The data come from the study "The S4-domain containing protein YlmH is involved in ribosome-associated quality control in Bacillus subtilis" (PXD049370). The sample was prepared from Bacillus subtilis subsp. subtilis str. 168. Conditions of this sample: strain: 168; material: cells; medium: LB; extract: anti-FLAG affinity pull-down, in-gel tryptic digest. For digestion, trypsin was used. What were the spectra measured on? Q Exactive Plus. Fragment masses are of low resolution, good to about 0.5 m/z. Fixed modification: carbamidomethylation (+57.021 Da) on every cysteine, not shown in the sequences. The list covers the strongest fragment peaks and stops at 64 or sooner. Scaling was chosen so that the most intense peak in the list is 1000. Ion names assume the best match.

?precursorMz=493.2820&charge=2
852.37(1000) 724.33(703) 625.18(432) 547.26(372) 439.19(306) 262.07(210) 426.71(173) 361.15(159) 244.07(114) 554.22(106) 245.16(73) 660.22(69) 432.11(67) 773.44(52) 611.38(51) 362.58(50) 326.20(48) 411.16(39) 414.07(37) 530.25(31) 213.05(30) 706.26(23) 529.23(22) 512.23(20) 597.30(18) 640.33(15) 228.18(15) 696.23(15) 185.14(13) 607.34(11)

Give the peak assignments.
a2 185.14
b2 213.05
y2-H2O 244.07
y2 262.07
b3 326.20
y3 361.15
a4 411.16
y4-H2O 414.07
y4 432.11
b4 439.19
y5-H2O 529.23
y5-NH3 530.25
y5 547.26
b5 554.22
b6-H2O 607.34
b6 625.18
y6 660.22
b7-H2O 706.26
b7 724.33
y7 773.44
b8 852.37

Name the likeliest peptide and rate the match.
  VLLIDAVQD: 99%

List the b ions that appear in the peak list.
b2, b3, b4, b5, b6, b7 and b8.

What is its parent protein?
23S rRNA (guanosine(2553)-2'-O)-methyltransferase RlmP (rlmP, P94538), residues 106 to 114.

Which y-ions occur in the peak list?
y2, y3, y4, y5, y6 and y7.

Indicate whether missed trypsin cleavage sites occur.
Zero.